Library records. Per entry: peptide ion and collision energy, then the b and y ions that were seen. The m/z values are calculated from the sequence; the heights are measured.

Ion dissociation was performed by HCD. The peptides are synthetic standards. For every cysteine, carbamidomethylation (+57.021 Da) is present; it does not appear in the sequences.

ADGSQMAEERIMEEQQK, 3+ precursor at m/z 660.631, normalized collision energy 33
147.113 16 y1
187.071 45 b2
244.093 16 b3
275.171 14 y2
331.125 6 b4
403.230 8 y3
459.183 4 b5
531.274 6 y8^2
532.273 15 y4
590.224 1 b6
594.769 1 b11^2
595.795 27 y9^2
660.317 42 y10^2
661.315 24 y5
695.835 82 y11^2
761.355 100 y12^2
792.356 9 y6
825.385 34 y13^2
868.901 19 y14^2
897.411 62 y15^2
905.440 4 y7
917.391 4 b16^2
954.925 20 y16^2
1061.541 3 y8
1190.583 3 y9
1319.626 3 y10
1390.663 4 y11

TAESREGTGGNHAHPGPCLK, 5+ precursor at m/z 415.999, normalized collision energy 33
147.113 24 y1
173.092 46 b2
336.181 100 y6^2
415.537 11 y12^3
420.228 14 y3
468.226 11 y14^3
517.280 50 y4
574.302 70 y5
592.285 46 y17^3
622.801 31 y12^2
635.299 21 y18^3
671.354 73 y6
808.413 11 y7
1060.465 8 b11

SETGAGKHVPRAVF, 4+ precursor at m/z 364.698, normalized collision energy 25
166.086 71 y1
217.082 47 b2
256.793 2 b8^3
295.176 15 y5^2
318.130 3 b3
344.711 13 y6^2
375.151 2 b4
380.221 5 y11^3
384.685 7 b8^2
397.879 2 b12^3
413.240 9 y7^2
413.903 40 y12^3
430.902 12 b13^3
446.188 2 b5
456.918 3 y13^3
492.293 3 y4
505.798 9 y9^2
541.317 17 y10^2
569.828 43 y11^2
589.346 100 y5
620.352 5 y12^2
688.414 9 y6
825.473 5 y7

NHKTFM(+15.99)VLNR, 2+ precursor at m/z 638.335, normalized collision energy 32
175.119 37 y1
252.109 100 b2
380.204 10 b3
402.246 6 y3
481.252 9 b4
501.314 5 y4
512.784 9 y8^2
581.313 22 y9^2
648.350 6 y5
795.418 19 y6
896.466 51 y7
1024.561 35 y8

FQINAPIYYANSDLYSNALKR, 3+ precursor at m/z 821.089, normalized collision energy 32
175.119 35 y1
276.134 56 b2
303.214 12 y2
389.218 100 b3
416.298 10 y3
487.335 10 y4
574.298 10 b5
601.378 12 y5
676.352 17 y12^2
688.410 46 y6
757.884 26 y13^2
839.415 16 y14^2
851.473 46 y7
964.557 35 y8
1037.024 11 y18^2
1079.584 34 y9
1166.616 36 y10
1280.659 51 y11
1351.696 53 y12
1514.760 32 y13